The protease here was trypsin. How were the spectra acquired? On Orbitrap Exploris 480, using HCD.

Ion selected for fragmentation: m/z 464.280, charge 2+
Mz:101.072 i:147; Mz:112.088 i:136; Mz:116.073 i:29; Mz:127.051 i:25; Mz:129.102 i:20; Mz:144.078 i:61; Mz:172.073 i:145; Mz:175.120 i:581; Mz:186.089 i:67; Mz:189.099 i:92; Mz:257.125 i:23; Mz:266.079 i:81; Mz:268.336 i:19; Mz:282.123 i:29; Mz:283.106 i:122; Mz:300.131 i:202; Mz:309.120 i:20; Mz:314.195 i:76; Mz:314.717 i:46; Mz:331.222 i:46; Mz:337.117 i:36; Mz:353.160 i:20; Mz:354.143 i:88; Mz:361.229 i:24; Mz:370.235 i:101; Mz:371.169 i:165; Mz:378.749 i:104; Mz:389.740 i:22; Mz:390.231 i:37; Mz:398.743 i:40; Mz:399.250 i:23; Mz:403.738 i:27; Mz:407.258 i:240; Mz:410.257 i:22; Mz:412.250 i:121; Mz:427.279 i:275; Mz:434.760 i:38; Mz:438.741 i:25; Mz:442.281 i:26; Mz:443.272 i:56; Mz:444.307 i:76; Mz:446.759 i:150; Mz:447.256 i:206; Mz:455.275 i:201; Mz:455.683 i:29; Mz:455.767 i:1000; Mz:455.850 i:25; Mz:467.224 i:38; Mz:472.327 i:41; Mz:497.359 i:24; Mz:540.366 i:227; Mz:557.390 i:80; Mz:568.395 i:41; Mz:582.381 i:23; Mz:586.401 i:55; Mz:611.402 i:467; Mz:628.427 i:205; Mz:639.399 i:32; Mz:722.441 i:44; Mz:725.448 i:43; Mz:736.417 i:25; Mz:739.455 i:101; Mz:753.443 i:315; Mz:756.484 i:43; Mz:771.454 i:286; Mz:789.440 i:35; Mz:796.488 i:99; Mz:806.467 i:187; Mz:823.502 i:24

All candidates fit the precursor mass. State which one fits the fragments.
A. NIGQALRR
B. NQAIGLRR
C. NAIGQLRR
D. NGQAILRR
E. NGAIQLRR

Option: D; peptide: NGQAILRR.

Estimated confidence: very strong
Assigned peaks: imm Q at 101.07; imm R-NH3 at 112.09; a2 at 144.08; b2 at 172.07; y1 at 175.12; int. GQ at 186.09; int. GQA at 257.13; b3-H2O at 282.12; b3-NH3 at 283.11; b3 at 300.13; y2-NH3 at 314.20; y5++ at 314.72; y2 at 331.22; b4-H2O at 353.16; b4-NH3 at 354.14; y6-NH3++ at 370.24; b4 at 371.17; y6++ at 378.75; y7-NH3++ at 398.74; y7++ at 407.26; y3-NH3 at 427.28; y3 at 444.31; precursor-H2O++ at 455.28; precursor-NH3++ at 455.77; b5-NH3 at 467.22; y4-NH3 at 540.37; y4 at 557.39; y5-NH3 at 611.40; y5 at 628.43; a7 at 725.45; b7-NH3 at 736.42; y6-NH3 at 739.46; b7 at 753.44; y6 at 756.48; y7-NH3 at 796.49